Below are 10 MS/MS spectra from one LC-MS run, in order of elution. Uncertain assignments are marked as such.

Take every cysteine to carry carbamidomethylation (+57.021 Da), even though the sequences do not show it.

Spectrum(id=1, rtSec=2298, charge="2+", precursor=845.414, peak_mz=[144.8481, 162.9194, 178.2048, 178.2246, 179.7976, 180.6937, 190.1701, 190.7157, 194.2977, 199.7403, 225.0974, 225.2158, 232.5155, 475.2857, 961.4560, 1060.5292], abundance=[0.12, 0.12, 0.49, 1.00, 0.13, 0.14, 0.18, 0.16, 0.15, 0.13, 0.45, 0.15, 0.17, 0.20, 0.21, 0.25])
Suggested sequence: SHYK(gg)VGENADSQIK, highly likely
Molecular formula: C71H112N22O26
Explained intensity: 27%
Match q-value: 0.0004
Protein: Histone H1.0 (H1-0, P07305)
Measured neutral mass: 1688.813 Da
What each peak is:
b2: 225.0974
y4: 475.2857
y9: 961.4560
y10: 1060.5292

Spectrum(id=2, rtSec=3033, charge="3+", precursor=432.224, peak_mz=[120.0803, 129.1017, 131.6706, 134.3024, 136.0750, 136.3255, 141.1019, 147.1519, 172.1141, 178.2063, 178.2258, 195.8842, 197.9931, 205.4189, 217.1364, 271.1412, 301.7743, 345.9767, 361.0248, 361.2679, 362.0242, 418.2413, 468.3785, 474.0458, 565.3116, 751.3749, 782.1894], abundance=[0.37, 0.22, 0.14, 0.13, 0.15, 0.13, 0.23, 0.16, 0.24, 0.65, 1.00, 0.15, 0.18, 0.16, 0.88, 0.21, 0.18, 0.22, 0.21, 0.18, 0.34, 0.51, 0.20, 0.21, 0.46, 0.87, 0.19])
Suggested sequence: MLGK(gg)GEFGSVR, highly likely
Molecular formula: C55H91N17O17S
Explained intensity: 36%
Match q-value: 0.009
Protein: Tyrosine-protein kinase receptor TYRO3 (TYRO3, Q06418)
Measured neutral mass: 1293.650 Da
What each peak is:
F immonium: 120.0803
a2: 217.1364
y4: 418.2413
y5: 565.3116
y7: 751.3749

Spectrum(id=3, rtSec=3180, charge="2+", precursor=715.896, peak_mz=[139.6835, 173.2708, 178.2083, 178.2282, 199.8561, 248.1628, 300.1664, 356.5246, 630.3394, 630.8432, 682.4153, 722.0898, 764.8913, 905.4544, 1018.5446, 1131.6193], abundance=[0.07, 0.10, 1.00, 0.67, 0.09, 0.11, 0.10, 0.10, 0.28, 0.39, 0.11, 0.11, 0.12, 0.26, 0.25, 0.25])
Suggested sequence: GK(gg)LLSNDEVTIK, highly likely
Molecular formula: C61H107N17O22
Explained intensity: 21%
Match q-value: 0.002
Protein: Protein TFG (TFG, Q92734)
Measured neutral mass: 1429.777 Da
What each peak is:
b2: 300.1664
y8: 905.4544
y9: 1018.5446
y10: 1131.6193

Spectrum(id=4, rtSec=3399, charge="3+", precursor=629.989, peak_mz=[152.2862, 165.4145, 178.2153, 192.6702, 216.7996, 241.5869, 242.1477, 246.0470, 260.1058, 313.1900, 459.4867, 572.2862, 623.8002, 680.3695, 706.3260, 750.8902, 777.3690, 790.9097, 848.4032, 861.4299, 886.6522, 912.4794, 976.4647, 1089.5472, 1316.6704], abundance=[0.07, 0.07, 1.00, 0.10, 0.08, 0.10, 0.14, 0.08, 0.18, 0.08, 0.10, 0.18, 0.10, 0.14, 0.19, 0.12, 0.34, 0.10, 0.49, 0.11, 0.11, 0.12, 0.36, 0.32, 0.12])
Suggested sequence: MQQALVQLQAACEK(gg)R, almost certain
Molecular formula: C77H134N26O25S2
Explained intensity: 51%
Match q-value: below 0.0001
Protein: Angiomotin (AMOT, Q4VCS5)
Measured neutral mass: 1886.945 Da
What each peak is:
int QL: 242.1477
b2: 260.1058
b5: 572.2862
y4: 706.3260
y12(2+): 750.8902
y5: 777.3690
y6: 848.4032
y7: 976.4647
y8: 1089.5472
y10: 1316.6704

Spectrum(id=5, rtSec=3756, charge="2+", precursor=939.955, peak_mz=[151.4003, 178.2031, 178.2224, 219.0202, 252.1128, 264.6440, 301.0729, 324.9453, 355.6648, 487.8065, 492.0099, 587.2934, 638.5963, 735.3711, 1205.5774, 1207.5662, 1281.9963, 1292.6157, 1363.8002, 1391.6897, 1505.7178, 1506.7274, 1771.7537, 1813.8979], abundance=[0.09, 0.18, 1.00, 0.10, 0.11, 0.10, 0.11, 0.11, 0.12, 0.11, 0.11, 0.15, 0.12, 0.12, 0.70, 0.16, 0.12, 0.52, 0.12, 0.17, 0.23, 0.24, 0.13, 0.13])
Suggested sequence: K(gg)MNVSPDVNYEELAR, highly likely
Molecular formula: C79H127N23O28S
Explained intensity: 40%
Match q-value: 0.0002
Protein: 26S proteasome regulatory subunit 6A (PSMC3, P17980)
Measured neutral mass: 1877.895 Da
What each peak is:
b4: 587.2934
y10: 1205.5774
y11: 1292.6157
y12: 1391.6897
y13: 1505.7178
y13 M+1: 1506.7274

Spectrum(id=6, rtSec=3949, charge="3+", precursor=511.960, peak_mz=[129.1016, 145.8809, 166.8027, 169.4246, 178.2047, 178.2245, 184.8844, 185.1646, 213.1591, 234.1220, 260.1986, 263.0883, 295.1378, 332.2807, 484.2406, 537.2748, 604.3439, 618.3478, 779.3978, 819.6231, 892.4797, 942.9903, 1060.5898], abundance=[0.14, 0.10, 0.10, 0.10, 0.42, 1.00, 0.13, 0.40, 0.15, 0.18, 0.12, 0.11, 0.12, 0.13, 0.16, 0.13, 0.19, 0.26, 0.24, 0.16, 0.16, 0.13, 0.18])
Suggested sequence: LVNFSK(gg)LTLEQK, highly likely
Molecular formula: C69H116N18O21
Explained intensity: 28%
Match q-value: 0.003
Protein: NBAS subunit of NRZ tethering complex (NBAS, A2RRP1)
Measured neutral mass: 1532.858 Da
What each peak is:
y1-H2O: 129.1016
a2: 185.1646
b2: 213.1591
y9(2+): 604.3439
y5: 618.3478
y8: 1060.5898

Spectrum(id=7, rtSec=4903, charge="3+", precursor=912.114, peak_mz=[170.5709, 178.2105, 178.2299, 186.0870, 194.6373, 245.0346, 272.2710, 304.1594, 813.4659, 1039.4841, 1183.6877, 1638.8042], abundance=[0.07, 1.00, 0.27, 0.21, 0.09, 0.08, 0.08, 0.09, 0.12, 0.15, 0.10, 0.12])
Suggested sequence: GQYPVFNQYPK(gg)FIVDYQTQER, about even
Measured neutral mass: 2733.320 Da
What each peak is:
b2: 186.0870
y2: 304.1594

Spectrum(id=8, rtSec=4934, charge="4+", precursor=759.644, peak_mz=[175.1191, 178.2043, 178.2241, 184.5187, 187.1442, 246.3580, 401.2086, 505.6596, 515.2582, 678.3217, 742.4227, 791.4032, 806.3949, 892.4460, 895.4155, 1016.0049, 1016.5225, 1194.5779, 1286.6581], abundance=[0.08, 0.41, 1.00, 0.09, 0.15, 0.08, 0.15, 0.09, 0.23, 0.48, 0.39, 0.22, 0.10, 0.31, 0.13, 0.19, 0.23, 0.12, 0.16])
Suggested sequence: KVEQDTETK(gg)ITISSLQDLTLYNPER, about even; alternatively K(gg)VEQDTETKITISSLQDLTLYNPER, about even
Protein: Insulin-like growth factor 2 mRNA-binding protein 1 (IGF2BP1, Q9NZI8)
Measured neutral mass: 3034.547 Da
What each peak is for the first candidate:
y1: 175.1191
y3: 401.2086
y4: 515.2582
y5: 678.3217
y6: 791.4032
y7: 892.4460
b17(2+): 1016.0049
b10: 1286.6581

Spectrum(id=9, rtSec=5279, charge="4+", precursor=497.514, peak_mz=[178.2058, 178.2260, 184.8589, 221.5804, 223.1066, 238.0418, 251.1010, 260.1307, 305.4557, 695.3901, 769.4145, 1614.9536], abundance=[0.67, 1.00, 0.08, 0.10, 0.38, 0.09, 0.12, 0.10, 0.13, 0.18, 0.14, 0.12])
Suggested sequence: SYAYLLLHAWPAAFHAR, about even
Measured neutral mass: 1986.027 Da
What each peak is:
a2: 223.1066
b2: 251.1010
y12(2+): 695.3901
y7: 769.4145

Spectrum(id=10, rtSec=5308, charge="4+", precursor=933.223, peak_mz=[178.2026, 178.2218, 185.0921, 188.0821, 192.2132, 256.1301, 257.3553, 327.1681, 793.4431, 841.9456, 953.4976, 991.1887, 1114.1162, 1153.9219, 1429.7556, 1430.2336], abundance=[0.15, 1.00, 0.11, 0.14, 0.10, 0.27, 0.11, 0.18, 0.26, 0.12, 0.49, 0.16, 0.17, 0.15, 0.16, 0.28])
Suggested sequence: (ac)-AAAANSGSSLPLFDCPTWAGKPPPGLHLDVVK(gg)GDK, about even
Measured neutral mass: 3728.863 Da
What each peak is:
b2: 185.0921
b3: 256.1301
b4: 327.1681
y14(2+): 793.4431
y25(3+): 953.4976
y26(3+): 991.1887
y25(2+): 1429.7556

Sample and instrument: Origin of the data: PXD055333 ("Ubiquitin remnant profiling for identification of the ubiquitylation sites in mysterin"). Organism(s): Homo sapiens. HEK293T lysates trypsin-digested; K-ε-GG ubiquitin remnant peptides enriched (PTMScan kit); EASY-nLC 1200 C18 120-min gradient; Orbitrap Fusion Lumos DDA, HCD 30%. Sample conditions: strain: HEK293T; material: cells; extract: K-ε-GG ubiquitin remnant peptide enrichment. The proteins were cleaved with trypsin. MS2 spectra: HCD, acquired on Orbitrap Fusion Lumos.